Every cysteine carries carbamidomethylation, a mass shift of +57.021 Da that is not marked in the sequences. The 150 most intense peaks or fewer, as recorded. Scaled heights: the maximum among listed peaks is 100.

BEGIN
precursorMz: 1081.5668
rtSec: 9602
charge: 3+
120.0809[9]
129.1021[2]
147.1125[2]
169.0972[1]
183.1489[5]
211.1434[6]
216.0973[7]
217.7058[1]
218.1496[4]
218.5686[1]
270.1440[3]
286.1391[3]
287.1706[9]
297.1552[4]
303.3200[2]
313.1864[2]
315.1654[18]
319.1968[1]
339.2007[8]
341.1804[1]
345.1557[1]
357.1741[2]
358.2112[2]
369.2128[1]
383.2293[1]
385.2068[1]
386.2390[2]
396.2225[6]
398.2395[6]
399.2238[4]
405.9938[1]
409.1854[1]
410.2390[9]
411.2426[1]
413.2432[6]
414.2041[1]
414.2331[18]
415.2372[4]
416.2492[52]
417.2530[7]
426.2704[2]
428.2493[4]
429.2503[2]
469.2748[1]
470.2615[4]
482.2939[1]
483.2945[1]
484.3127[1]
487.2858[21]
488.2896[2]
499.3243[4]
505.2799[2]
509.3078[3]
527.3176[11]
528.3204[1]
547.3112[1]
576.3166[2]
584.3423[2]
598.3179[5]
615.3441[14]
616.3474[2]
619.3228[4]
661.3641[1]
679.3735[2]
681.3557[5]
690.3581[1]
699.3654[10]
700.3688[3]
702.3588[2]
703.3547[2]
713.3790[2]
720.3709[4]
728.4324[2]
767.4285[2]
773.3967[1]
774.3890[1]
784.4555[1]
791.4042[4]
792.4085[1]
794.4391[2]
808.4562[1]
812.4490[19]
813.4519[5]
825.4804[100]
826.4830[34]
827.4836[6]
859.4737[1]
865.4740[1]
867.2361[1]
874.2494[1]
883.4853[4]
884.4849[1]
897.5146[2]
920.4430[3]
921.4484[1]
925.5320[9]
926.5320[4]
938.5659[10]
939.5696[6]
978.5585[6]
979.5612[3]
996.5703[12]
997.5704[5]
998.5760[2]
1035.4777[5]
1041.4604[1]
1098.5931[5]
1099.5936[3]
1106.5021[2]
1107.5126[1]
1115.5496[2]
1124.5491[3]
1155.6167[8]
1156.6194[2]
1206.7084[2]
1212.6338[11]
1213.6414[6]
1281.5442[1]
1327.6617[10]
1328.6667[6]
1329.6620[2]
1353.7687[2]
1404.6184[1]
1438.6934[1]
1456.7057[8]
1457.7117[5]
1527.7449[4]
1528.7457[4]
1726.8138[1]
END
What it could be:
1) TGGVVIGDIIAPIFFNTAEDGGCIPIQAPTAK (confidence 0.99)
PTMs: only the fixed ones | Mass error: +2.9 ppm | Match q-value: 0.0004 | Observed mass: 3241.679 Da | Residues the ladder does not order: T1-G3, P12-I13, F15-T17
Assigned peaks: 120.0809 imm. F | 129.1021 y1-H2O | 147.1125 y1 | 169.0972 internal-AP | 183.1489 internal-PI-CO | 211.1434 internal-PI | 216.0973 b3 | 218.1496 y2 | 270.1440 internal-APT | 286.1391 internal-IGD | 287.1706 a4 | 297.1552 b4-H2O | 313.1864 internal-IQA | 315.1654 b4 | 319.1968 y3 | 339.2007 internal-PIQ | 341.1804 internal-APTA | 358.2112 internal-PIF | 385.2068 internal-VIGD | 386.2390 a5 | 396.2225 b5-H2O | 398.2395 y4-H2O | 399.2238 y4-NH3 | 409.1854 internal-FFN | 410.2390 internal-PIQA | 411.2426 internal-PIQA isotope | 413.2432 y8^2+ | 414.2331 b5 | 415.2372 b5 isotope | 416.2492 y4 | 417.2530 y4 isotope | 429.2503 internal-APIF | 469.2748 y5-H2O | 470.2615 y5-NH3 | 487.2858 y5 | 488.2896 y5 isotope | 499.3243 a6 | 505.2799 internal-PIFF | 509.3078 b6-H2O | 527.3176 b6 | 528.3204 b6 isotope | 584.3423 b7 | 598.3179 y6-NH3 | 615.3441 y6 | 616.3474 y6 isotope | 619.3228 internal-PIFFN | 681.3557 b8-H2O | 699.3654 b8 | 700.3688 b8 isotope | 720.3709 internal-PIFFNT | 728.4324 y7 | 784.4555 a9 | 794.4391 b9-H2O | 808.4562 y8-NH3 | 812.4490 b9 | 813.4519 b9 isotope | 825.4804 y8 | 826.4830 y8 isotope | 827.4836 y8 2nd isotope | 925.5320 b10 | 926.5320 b10 isotope | 938.5659 y9 | 939.5696 y9 isotope | 978.5585 b11-H2O | 979.5612 b11-H2O isotope | 996.5703 b11 | 997.5704 b11 isotope | 998.5760 b11 2nd isotope | 1098.5931 y10 | 1099.5936 y10 isotope | 1115.5496 y21-NH3^2+ | 1155.6167 y11 | 1156.6194 y11 isotope | 1206.7084 b13 | 1212.6338 y12 | 1213.6414 y12 isotope | 1327.6617 y13 | 1328.6667 y13 isotope | 1329.6620 y13 2nd isotope | 1353.7687 b14 | 1438.6934 y14-H2O | 1456.7057 y14 | 1457.7117 y14 isotope | 1527.7449 y15 | 1528.7457 y15 isotope

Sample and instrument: Sample details: organism: microbial mat metagenome (Epsilon- and Gammaproteobacteria); material: filamentous microbial biofilm; setting: shallow-water marine gas vent, about 3 m depth; extract: total protein, Laemmli buffer and urea, in-gel trypsin digest; method: label-free nanoLC-MS/MS, C18, Q Exactive HF, data-dependent acquisition. The digesting enzyme was trypsin.